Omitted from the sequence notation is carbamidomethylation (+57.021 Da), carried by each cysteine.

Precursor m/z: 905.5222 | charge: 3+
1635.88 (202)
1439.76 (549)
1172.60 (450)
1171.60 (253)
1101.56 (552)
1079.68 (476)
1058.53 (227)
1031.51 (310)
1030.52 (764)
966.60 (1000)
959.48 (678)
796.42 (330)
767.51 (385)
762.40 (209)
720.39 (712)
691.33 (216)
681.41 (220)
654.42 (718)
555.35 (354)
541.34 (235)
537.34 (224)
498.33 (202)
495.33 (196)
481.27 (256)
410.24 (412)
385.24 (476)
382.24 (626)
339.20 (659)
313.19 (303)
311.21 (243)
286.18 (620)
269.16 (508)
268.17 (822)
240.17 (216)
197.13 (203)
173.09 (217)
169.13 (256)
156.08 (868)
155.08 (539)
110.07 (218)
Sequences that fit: {"TALVLGVIQALPVPGLAAAYDDALLIH": "99%"}
Modifications: none
Elemental formula: C127H208N30O35
Calculated monoisotopic mass: 2713.5418 Da
Cleavages seen: 19 of 26
Protein match: Interferon-inducible GTPase 5 (IRGC, Q6NXR0)
Species: Homo sapiens
Precursor neutral mass: 2713.545 Da
Labelled peaks: 110.07 -> immonium H, 155.08 -> b2-H2O, 156.08 -> y1, 169.13 -> int PV-CO, 173.09 -> b2, 197.13 -> int PV, 268.17 -> b3-H2O, 269.16 -> y2, 286.18 -> b3, 313.19 -> int IQA, 339.20 -> int PGLA, 382.24 -> y3, 385.24 -> b4, 410.24 -> int QALP, 495.33 -> y4, 498.33 -> b5, 537.34 -> b6-H2O, 555.35 -> b6, 654.42 -> b7, 720.39 -> y14²⁺, 767.51 -> b8, 796.42 -> y7, 959.48 -> y8, 966.60 -> b10, 1030.52 -> y9, 1079.68 -> b11, 1101.56 -> y10, 1172.60 -> y11, 1439.76 -> y14, 1635.88 -> y16

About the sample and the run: Biological source: Homo sapiens. Ion dissociation was performed by HCD.